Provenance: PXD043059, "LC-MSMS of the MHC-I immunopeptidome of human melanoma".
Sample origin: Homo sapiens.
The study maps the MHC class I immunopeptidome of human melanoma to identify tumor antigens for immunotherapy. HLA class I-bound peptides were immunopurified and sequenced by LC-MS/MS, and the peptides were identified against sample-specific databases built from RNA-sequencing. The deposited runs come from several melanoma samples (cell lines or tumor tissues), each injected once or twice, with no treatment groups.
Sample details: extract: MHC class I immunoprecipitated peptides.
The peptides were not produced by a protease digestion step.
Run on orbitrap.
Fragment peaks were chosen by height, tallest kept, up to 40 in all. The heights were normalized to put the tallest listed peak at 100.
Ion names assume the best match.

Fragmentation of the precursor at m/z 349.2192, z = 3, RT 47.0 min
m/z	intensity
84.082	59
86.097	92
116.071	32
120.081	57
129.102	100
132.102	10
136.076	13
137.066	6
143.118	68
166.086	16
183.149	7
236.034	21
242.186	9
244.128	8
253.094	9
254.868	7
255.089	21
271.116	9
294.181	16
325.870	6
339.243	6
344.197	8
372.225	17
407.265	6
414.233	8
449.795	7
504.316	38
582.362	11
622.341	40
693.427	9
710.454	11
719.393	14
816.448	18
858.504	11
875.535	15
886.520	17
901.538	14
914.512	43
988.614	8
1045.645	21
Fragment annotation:
166.086 y_1 +F
294.181 y_2 +K
407.265 y_3 +L
504.316 y_4 +P
875.535 y_7 +KDK
988.614 y_8 +L
414.233 b_4
858.504 y_7-NH3
143.118 a_2
1045.645 precursor
372.225 KDK internal
84.082 imm K-NH3
86.097 imm L/I
120.081 imm F
Best match: GLKDKPLKF - confident, 99%
Mods: none
Formula: C50H84N12O12
Calculated mass: 1044.6332 Da
Precursor mass error: +2.5 ppm
Backbone bonds with an ion: 7 of 8
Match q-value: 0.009
Protein's organism: Homo sapiens
Order not fixed by the main ion series: K3-D4